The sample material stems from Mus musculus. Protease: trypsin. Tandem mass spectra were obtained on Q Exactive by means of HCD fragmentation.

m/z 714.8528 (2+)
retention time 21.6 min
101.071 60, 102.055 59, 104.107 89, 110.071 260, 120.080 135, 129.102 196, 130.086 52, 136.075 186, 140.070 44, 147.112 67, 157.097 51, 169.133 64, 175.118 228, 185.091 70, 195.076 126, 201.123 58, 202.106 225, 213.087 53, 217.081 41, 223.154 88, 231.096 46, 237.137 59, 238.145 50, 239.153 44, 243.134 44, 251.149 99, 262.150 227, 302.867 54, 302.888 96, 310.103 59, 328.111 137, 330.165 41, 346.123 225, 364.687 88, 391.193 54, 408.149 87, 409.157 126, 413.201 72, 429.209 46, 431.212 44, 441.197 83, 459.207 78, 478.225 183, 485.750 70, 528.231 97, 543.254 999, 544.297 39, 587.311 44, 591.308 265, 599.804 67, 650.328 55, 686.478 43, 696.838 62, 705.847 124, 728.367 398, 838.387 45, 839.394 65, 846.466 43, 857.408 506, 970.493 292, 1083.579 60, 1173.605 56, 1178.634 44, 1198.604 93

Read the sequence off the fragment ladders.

Neutral precursor mass: 1427.691 Da, from m/z 714.8528 at charge 2+.

Reading the y ions from the C-terminus, with water plus a proton (19.018) as the start:
y1 175.118: +156.100 = R
y2 262.150: +87.032 = S
y3 391.193: +129.043 = E
y4 478.225: +87.032 = S
y5 591.308: +113.083 = L/I
y6 728.367: +137.059 = H
y7 857.408: +129.041 = tentatively E
y8 970.493: +113.085 = L/I
y9 1083.579: +113.086 = L/I
y10 1198.604: +115.025 = D
How far from the last y ion to MH+? 230.09 = a gap (could be E + T, or M + V, in either order)

The b-ion series, read from the N-terminus, with a start of 1.007 (one proton):
b2 231.096: +230.089 = a gap (could be E + T, in either order)
b3 346.123: +115.027 = D
b4 459.207: +113.084 = L/I
b 838.387: +379.180 = a stretch of undetermined residues

So far the sequence reads [230.089 Da]DLL[129.041 Da]HLSESR, with masses in place of the unread parts. I and L are not distinguished.

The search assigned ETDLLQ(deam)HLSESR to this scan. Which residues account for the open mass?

Gap 230.089 -> ET (230.090)
Gap 129.041 -> Q(deam) (129.043)
The peptide's calculated mass is 1427.689 Da.

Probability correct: 0.99
Matched peaks: a1 102.055 | Imm-H 110.071 | y1 175.118 | internal-LS 201.123 | b2-H2O 213.087 | internal-TD 217.081 | internal-HL-CO 223.154 | b2 231.096 | internal-LQ(deam) 243.134 | internal-HL 251.149 | y2 262.150 | b3-H2O 328.111 | internal-TDL 330.165 | b3 346.123 | y6++ 364.687 | y3 391.193 | y7++ 429.209 | a4 431.212 | b4-H2O 441.197 | b4 459.207 | y4 478.225 | y8++ 485.750 | y5 591.308 | y10++ 599.804 | y11++ 650.328 | p-H2O++ 705.847 | y6 728.367 | b7 838.387 | y7-H2O 839.394 | y7 857.408 | y8 970.493 | y9 1083.579 | y10 1198.604